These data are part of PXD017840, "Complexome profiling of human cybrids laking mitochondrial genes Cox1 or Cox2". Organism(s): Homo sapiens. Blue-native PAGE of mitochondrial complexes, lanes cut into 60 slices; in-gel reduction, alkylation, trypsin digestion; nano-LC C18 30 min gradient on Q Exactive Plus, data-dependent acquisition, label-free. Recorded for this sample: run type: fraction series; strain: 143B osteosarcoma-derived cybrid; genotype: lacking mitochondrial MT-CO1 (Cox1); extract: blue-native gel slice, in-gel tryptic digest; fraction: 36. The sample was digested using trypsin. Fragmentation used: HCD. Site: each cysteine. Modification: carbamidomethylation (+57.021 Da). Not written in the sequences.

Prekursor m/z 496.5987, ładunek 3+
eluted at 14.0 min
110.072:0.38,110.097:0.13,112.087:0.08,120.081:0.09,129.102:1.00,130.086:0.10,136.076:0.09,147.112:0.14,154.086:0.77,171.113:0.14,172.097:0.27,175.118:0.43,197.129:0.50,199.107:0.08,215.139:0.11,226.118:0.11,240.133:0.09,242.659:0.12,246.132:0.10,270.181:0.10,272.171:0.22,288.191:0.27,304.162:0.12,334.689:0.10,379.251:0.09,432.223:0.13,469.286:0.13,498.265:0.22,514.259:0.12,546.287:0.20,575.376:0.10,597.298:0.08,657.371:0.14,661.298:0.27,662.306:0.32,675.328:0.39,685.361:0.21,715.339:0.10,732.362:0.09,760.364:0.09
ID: RQIASEKEEIER (prob. 99%)
Modifications: none; Monoisotopic mass: 1486.7740 Da; Mass error: +0.2 ppm; Backbone bonds with an ion: 6 of 11; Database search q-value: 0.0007; Protein match: RalA-binding protein 1 (RALBP1, Q15311); Residues: 505-516; Organism: Homo sapiens
Fragment annotation:
175.118  y1
304.162  y2
546.287  y4
675.328  y5
469.286  b4
685.361  b6
112.087  imm. R-NH3